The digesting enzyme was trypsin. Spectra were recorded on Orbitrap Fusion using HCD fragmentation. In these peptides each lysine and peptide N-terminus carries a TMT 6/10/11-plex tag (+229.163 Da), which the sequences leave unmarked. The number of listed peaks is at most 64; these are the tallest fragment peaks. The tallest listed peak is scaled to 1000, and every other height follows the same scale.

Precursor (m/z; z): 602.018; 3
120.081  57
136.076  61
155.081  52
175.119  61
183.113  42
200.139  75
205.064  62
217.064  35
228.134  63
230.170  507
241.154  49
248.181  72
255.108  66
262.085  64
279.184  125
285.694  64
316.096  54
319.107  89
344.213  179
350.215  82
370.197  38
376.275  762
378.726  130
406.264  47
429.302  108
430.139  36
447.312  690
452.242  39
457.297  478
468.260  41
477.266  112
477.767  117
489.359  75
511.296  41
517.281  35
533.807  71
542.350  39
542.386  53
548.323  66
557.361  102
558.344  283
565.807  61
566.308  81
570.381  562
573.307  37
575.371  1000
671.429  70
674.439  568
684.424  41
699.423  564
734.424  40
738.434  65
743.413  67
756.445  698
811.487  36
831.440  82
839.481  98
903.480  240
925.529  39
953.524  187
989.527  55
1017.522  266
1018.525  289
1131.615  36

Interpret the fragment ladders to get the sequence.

Precursor record: m/z 602.018 | charge 3+ | neutral mass 1803.032 Da.

Stepping through the y ions from the C-terminus, beginning from water plus a proton (19.018):
y1 376.275: +357.257 = K(+229.16)
y2 447.312: +71.037 = A
y3 575.371: +128.059 = Q
y4 674.439: +99.068 = V
The gap from the last y ion to the whole peptide (MH+) is 1129.60, which corresponds to residues not identified by this step

b fragments, read from the N-terminus, starting with one proton (1.007):
b1 344.213: +343.206 = N with the terminal +229.16
b2 457.297: +113.084 = L/I
b3 570.381: +113.084 = L/I
b4 699.423: +129.042 = E
b5 756.445: +57.022 = G
b6 903.480: +147.035 = M(+15.99)
b7 1017.522: +114.042 = N

b 1017.522 plus y 674.439 differs from the neutral mass plus two protons by 113.09 = L/I

The spectrum is assigned to NLLEGM[Oxidation]NLVQAK, calculated mass 1803.033 Da. Caveat: nothing in these steps tells L from I.

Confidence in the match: very high, 99%
Fragment ions: 376.275 = y_1, 447.312 = y_2, 575.371 = y_3, 674.439 = y_4, 344.213 = b_1, 457.297 = b_2, 570.381 = b_3, 699.423 = b_4, 756.445 = b_5, 903.480 = b_6, 1017.522 = b_7, 557.361 = y_3-H2O, 558.344 = y_3-NH3, 738.434 = b_5-H2O, 839.481 = b_6-CH4SO, 953.524 = b_7-CH4SO, 429.302 = a_2, 542.386 = a_3, 671.429 = a_4, 989.527 = a_7, 200.139 = int(NL-CO), 205.064 = int(GM[Oxidation]), 228.134 = int(NL), 262.085 = int(M[Oxidation]N), 319.107 = int(GM[Oxidation]N), 230.170 = cleaved tag, 1018.525 = b_7 13C